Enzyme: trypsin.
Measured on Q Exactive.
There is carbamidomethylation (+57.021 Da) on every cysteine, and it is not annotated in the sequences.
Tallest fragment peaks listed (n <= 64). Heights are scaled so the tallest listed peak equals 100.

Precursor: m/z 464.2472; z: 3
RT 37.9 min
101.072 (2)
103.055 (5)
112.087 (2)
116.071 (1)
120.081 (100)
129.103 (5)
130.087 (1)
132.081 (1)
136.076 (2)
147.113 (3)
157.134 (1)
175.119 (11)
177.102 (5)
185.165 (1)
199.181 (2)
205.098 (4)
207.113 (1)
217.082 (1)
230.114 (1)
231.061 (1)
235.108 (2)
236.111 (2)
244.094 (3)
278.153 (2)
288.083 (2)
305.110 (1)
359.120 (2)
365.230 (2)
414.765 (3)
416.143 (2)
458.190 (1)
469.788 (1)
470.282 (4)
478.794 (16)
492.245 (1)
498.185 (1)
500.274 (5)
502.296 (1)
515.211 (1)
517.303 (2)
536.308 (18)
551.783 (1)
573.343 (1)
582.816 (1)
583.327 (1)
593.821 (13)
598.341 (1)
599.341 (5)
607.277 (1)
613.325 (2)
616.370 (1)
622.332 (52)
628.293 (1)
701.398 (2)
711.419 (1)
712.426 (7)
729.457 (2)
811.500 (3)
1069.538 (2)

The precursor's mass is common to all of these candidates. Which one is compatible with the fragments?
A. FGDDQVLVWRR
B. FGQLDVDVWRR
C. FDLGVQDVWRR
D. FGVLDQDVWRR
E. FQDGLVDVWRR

A: FGDDQVLVWRR. Matches among the b and y ions: 11 for A, 6 for B, 4 for C, 6 for D and 4 for E.

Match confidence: firm
Annotated peaks: 175.119 [y1]; 517.303 [y3]; 616.370 [y4]; 729.457 [y5]; 365.230 [y5²⁺]; 414.765 [y6²⁺]; 478.794 [y7²⁺]; 536.308 [y8²⁺]; 593.821 [y9²⁺]; 622.332 [y10²⁺]; 205.098 [b2]; 500.274 [y3-NH3]; 599.341 [y4-NH3]; 712.426 [y5-NH3]; 811.500 [y6-NH3]; 470.282 [y7-NH3²⁺]; 613.325 [y10-H2O²⁺]; 177.102 [a2]; 231.061 [DD internal]; 244.094 [DQ internal]; 288.083 [GDD internal]; 359.120 [DDQ internal]; 416.143 [GDDQ internal]; 458.190 [DDQV internal]; 101.072 [imm Q]; 112.087 [imm R-NH3]; 120.081 [imm F]